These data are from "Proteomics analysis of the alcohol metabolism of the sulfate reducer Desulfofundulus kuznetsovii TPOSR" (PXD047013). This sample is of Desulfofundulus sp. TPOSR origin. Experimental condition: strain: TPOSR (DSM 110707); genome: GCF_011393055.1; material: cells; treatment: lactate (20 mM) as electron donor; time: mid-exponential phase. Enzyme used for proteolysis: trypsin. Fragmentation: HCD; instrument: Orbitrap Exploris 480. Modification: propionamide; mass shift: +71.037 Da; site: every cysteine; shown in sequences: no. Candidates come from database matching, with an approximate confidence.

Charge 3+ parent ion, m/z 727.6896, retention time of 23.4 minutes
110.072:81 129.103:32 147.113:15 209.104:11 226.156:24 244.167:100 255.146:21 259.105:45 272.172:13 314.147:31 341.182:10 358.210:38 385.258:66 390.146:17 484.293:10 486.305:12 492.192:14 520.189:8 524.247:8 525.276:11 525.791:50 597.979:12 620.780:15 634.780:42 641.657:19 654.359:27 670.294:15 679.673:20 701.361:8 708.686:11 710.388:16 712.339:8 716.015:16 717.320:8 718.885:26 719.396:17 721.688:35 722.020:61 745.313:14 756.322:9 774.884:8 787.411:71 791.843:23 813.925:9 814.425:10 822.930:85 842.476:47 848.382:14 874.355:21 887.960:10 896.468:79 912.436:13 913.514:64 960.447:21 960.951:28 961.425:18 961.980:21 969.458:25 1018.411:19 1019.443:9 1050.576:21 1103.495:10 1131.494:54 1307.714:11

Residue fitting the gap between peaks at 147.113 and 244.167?
Measured gap 97.054 versus residue mass 97.053: a match to proline (P).

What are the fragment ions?
ion	m/z
y2	244.167
y16++	822.930
imm. H	110.072
y17++	896.468
y15++	787.411
y9	913.514
parent-NH3+++	722.020
b11	1131.494
y10++	525.791
y8	842.476
b3	259.105
b12++	634.780
y3	358.210
parent-H2O+++	721.688
y1-H2O	129.103
b19-H2O++ 13C	960.951
y13++	654.359
y14++	718.885
b19++	969.458
y2-H2O	226.156
b16++	791.843
b8	874.355
y18++	961.980
b19-H2O++	960.447
y10	1050.576
y19+++	679.673
b10	1018.411
y18+++	641.657
b4	390.146
b13++	670.294
y1	147.113
b17++	848.382
b7	745.313
b18++	912.436
y4	486.305
internal AH	209.104
y13	1307.714
y20+++	708.686
a11	1103.495
y3-NH3	341.182
y16-H2O++ 13C	814.425
y17-NH3++	887.960
y16-H2O++	813.925
b15++	756.322
a7	717.320
b5-NH3	520.189

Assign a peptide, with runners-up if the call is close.
GSNMFAHESGIHADGALKNPK (high)